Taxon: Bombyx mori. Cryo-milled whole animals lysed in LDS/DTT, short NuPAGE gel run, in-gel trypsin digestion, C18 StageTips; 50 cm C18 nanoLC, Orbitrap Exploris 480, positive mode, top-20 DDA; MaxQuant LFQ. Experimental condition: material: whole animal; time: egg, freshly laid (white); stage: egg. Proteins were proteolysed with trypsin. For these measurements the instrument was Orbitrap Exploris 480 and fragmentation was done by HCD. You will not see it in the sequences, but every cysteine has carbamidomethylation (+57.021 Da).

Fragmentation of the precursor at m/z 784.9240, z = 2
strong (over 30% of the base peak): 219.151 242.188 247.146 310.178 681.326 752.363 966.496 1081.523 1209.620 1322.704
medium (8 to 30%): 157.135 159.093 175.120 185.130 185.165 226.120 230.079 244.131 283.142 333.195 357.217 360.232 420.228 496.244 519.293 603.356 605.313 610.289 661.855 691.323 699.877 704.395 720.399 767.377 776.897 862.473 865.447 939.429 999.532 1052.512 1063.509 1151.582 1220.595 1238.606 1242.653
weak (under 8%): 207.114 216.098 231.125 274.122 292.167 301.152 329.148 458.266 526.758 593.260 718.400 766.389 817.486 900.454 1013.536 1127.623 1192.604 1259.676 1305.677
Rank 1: FVLKDTIAANGEYK 99%
Modifications: none | Calculated mass: 1567.8246 Da | Error: +5.6 ppm | Backbone bonds with an ion: 10 of 13 | Measured neutral mass: 1567.833 Da | Order not fixed by the main ion series: F1-V2, G11-E12, Y13-K14
Annotation:
mz,ion
157.14,IA-CO internal
185.13,IA internal
219.15,a_2
242.19,LK internal
244.13,KD internal
247.15,b_2
292.17,y_2-H2O
310.18,y_2
357.22,LKD internal
360.23,b_3
458.27,LKDT internal
496.24,y_4
593.26,y_5-NH3
603.36,b_5
605.31,y_11^2+
610.29,y_5
661.86,y_12^2+
681.33,y_6
752.36,y_7
817.49,b_7
865.45,y_8
966.50,y_9
1063.51,y_10-H2O
1081.52,y_10
1192.60,y_11-NH3
1209.62,y_11
1242.65,b_12-NH3
1259.68,b_12
1305.68,y_12-NH3
1322.70,y_12